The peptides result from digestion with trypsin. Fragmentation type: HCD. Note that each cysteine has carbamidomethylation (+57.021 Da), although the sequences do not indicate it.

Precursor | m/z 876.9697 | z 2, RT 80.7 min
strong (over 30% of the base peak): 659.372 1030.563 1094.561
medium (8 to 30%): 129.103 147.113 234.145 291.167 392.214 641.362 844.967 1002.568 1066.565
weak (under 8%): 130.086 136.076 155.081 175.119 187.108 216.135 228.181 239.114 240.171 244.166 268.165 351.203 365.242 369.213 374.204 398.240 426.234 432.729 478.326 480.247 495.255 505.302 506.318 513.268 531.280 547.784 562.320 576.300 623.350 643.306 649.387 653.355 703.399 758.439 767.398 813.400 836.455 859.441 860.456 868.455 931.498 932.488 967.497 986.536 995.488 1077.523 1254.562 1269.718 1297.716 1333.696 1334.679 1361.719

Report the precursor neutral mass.
Mass (neutral) 1751.925 Da, computed as (m/z − 1.00728) × 2.

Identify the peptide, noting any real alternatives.
#1 RVHLM(+15.99)NPMVPGLTGSK (confidence 99%)

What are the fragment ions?
659.37: y7
1094.56: b9
1030.56: b9-64
392.21: y4
291.17: y3
1066.57: a9
844.97: p-64^2+
129.10: y1-18
147.11: y1
641.36: y7-18
234.15: y2
767.40: b6
268.17: int(PGL)
130.09: y1-17
995.49: b8
758.44: y8
986.54: y10
369.21: int(PGLT)
931.50: b8-64
155.08: int(PG)
703.40: b6-64
562.32: y6
513.27: int(PGLTGS)
1297.72: b12-64
1361.72: b12
365.24: a3
505.30: y5
426.23: int(PGLTG)
216.14: y2-18
868.46: p-17^2+
506.32: b4
374.20: y4-18
547.78: b9^2+
478.33: a4
653.36: b5
228.18: a2
967.50: a8